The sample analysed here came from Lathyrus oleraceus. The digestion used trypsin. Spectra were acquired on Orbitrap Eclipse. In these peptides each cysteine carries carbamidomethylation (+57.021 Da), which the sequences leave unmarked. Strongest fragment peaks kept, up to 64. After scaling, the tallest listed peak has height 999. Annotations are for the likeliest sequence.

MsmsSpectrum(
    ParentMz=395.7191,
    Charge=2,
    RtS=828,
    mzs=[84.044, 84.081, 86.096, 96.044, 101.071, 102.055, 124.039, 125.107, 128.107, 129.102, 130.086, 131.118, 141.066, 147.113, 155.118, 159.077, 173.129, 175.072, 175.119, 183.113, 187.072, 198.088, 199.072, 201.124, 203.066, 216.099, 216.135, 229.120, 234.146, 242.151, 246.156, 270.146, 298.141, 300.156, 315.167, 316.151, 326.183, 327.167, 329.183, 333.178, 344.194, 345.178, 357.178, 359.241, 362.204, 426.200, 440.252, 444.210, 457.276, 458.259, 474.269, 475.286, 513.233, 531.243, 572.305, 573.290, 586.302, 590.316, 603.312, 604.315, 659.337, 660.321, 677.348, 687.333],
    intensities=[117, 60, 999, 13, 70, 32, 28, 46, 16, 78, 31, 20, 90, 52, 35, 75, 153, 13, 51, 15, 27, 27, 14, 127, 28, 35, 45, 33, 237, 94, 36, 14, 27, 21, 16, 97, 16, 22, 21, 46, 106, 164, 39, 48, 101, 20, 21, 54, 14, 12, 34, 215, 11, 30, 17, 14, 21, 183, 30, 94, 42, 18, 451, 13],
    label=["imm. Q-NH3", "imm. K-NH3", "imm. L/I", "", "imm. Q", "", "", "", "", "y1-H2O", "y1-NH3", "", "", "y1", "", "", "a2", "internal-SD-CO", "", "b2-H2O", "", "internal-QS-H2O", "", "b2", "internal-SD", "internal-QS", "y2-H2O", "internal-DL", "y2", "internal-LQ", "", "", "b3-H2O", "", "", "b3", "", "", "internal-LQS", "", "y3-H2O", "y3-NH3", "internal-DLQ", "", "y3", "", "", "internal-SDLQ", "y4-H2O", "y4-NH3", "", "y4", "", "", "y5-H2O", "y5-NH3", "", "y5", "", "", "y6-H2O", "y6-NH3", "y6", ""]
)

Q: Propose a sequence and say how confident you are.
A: LSDLQSK
Certainty: almost certain
Other candidates: n/a

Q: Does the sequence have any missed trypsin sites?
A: No site was missed.